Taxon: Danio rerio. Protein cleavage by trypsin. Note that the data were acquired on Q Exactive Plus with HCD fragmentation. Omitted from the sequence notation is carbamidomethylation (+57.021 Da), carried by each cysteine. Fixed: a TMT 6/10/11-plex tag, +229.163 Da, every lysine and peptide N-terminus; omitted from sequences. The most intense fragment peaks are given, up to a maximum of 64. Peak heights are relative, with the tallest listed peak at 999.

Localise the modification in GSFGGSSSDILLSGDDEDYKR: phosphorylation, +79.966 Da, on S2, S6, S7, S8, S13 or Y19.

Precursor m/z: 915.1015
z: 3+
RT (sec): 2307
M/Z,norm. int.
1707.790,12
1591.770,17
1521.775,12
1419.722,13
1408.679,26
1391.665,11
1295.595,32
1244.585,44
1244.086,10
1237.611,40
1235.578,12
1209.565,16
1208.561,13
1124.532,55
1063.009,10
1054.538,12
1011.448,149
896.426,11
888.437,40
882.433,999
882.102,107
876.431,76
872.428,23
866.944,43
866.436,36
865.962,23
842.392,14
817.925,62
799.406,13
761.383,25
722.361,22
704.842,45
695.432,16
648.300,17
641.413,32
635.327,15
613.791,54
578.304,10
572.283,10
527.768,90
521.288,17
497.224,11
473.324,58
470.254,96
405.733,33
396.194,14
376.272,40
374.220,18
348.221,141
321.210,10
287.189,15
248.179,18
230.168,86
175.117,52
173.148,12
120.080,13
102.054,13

The peptide is GSFGGSSSDILLS[Phospho]GDDEDYKR; the site is S13. With the modification on S13 there is a fit to b8 at 896.426, b10 at 1124.532 and b11 at 1237.611; with it on S8 there is not. b8 at 896.426, b10 at 1124.532 and b11 at 1237.611 can be explained by S13 but not by S7. The observation of y3(2+) at 348.221, y5(2+) at 470.254 and y6(2+) at 527.768 is consistent with S13 and inconsistent with Y19.

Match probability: 0.99
Explained peaks: {"882.433": "p-98(3+)", "1011.448": "b9", "348.221": "y3(2+)", "470.254": "y5(2+)", "527.768": "y6(2+)", "230.168": "intact tag", "817.925": "y12-98(2+)", "1124.532": "b10", "613.791": "y8(2+)", "175.117": "y1", "704.842": "y10-98(2+)", "1237.611": "b11", "405.733": "y4(2+)", "1295.595": "y9-98", "1408.679": "y10-98", "761.383": "y11-98(2+)", "722.361": "b6", "374.220": "b2", "521.288": "b3", "1591.770": "b15-98", "648.300": "y9-98(2+)", "695.432": "y3", "1209.565": "y8-18 13C", "635.327": "b5", "287.189": "b1", "1419.722": "b13-98", "1208.561": "y8-18", "120.080": "imm F", "102.054": "imm E", "1521.775": "y11-98", "896.426": "b8", "578.304": "b4", "1063.009": "y18-98(2+)"}